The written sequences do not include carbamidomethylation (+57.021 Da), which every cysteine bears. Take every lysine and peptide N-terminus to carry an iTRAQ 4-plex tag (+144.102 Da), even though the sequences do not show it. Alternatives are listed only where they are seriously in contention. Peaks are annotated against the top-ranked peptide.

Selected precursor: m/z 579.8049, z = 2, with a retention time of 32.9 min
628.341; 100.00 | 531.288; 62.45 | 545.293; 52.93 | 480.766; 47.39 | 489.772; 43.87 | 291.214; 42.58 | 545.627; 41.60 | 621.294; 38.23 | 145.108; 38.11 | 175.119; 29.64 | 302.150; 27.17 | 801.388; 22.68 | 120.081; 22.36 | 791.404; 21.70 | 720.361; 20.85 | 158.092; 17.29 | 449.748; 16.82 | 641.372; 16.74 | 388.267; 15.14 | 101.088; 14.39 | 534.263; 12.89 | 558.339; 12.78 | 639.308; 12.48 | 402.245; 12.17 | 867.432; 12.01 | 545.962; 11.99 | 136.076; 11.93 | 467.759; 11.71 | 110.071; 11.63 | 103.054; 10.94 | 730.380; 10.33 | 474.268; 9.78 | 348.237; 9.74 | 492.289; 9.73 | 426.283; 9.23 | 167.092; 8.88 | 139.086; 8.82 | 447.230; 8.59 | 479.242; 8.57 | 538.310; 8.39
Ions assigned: 175.119 = y1 +R, 447.230 = y4 +SQG, 534.263 = y5 +S, 621.294 = y6 +S, 720.361 = y7 +V, 867.432 = y8 +F, 538.310 = b3 +FFV, 158.092 = y1-NH3, 120.081 = immonium F, 145.108 = tag ion
Candidates, best first:
- FFVSSSQGR (99%)
Modifications: only the fixed ones; Formula: C49[13C]3H79N14[15N]O15; Calculated monoisotopic mass: 1157.5951 Da; Bond coverage: 6 of 8; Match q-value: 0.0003; Species: Homo sapiens; Precursor neutral mass: 1157.595 Da

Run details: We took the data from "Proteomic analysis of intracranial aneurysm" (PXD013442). This one is from Homo sapiens. The sample: material: brain vessel tissue; groups in itraq mix: control and three intracranial aneurysm subgroups (pooled). Protease for the digest: trypsin. Acquisition: HCD on LTQ Orbitrap.